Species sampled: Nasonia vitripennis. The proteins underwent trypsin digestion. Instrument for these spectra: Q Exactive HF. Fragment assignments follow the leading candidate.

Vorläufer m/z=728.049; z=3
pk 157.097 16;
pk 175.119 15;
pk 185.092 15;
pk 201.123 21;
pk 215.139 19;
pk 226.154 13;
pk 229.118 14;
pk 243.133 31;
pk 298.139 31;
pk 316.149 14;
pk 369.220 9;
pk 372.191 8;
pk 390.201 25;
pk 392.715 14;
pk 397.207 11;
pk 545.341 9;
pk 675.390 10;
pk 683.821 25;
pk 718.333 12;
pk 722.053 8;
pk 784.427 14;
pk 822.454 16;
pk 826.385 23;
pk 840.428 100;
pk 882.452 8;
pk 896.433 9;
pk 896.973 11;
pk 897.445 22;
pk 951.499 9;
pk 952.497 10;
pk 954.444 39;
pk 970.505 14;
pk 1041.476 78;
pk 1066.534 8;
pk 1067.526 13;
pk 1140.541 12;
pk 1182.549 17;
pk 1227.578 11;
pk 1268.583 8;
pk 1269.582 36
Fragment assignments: 175.12: y1 | 215.14: a2 | 243.13: b2 | 372.19: b3-H2O | 390.20: b3 | 392.72: y6++ | 784.43: y6 | 840.43: y14++ | 896.97: y15++ | 970.51: y16++
Assignment: ELFLPKPVEETDQPMRPR
Match probability: 90%
Molecular formula: C97H156N26O29S
Theoretical neutral mass: 2181.1252 Da
Explained intensity: 32%
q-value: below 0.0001
Precursor neutral mass: 2181.125 Da
Order not fixed by the main ion series: E1-L2, P5-D12, Q13-P17
Probable second peptide in the scan: DLSVSGAVTQC(+57.02)YR (2+, m/z 728.35): 229.12: b2 | 316.15: b3 | 826.39: y6 | 954.44: y8 | 1041.48: y9 | 1140.54: y10 | 1227.58: y11